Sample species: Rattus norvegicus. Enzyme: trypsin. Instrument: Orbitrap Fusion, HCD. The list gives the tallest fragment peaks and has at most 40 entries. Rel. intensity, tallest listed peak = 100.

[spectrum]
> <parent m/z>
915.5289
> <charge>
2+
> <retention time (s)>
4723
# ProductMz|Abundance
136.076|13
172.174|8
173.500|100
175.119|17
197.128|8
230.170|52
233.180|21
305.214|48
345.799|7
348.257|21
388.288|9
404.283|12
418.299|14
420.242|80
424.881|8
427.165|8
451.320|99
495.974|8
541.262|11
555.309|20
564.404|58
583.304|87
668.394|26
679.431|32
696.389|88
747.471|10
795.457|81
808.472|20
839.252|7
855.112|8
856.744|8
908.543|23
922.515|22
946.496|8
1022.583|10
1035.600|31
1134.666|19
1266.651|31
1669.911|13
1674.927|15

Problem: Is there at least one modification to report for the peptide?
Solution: Yes. To report: a TMTpro tag on the N-terminus and a TMTpro tag on K10.

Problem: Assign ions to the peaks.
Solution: y1 (451.320); y2 (564.404); y3 (679.431); y4 (808.472); y5 (922.515); y6 (1035.600); y7 (1134.666); b1 (420.242); b2 (583.304); b3 (696.389); b4 (795.457); b5 (908.543); b6 (1022.583); b8 (1266.651); a2 (555.309); a3 (668.394); imm. Y (136.076); cleaved tag (305.214)

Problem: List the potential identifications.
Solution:
- [TMTpro]-DYIVLNEDLK[TMTpro], 99%